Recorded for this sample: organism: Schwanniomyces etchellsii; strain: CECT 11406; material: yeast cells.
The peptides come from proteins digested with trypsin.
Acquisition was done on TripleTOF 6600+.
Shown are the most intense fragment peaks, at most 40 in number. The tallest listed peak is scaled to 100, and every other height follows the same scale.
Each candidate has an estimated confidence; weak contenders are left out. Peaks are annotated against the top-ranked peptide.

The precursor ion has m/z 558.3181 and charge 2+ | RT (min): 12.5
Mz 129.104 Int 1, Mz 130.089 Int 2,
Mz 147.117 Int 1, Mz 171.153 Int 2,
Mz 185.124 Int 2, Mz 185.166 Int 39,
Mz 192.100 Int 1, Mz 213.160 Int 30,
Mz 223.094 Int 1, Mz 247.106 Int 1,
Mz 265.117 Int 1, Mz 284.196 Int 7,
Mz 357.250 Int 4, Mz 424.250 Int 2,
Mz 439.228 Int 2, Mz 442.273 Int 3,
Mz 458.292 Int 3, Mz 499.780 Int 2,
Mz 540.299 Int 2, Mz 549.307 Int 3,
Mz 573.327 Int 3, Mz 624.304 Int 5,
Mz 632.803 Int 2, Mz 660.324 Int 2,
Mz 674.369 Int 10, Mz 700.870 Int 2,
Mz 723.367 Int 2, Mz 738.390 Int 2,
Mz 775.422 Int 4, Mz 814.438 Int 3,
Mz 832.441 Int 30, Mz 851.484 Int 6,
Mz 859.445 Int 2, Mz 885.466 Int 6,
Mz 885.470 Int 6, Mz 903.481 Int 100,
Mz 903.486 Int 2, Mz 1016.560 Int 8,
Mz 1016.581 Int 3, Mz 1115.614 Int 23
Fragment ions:
y3 +PLK 357.250
y4 +T 458.292
y5 +D 573.327
y6 +T 674.369
y7 +T 775.422
y8 +G 832.441
y9 +A 903.481
y10 +L 1016.560
b2 +VL 213.160
b3 +A 284.196
b5 +GT 442.273
y1-H2O 129.104
y1-NH3 130.089
y8-H2O 814.438
y9-H2O 885.466
y10-H2O^2 499.780
b5-H2O 424.250
a2 185.166
precursor-H2O^2 549.307
Hits:
1) VLAGTTDTPLK (99%)
Modifications: none | Chemical formula: C49H86N12O17 | Calculated mass: 1114.6234 Da | Mass error: -1.6 ppm | Precursor neutral mass: 1114.622 Da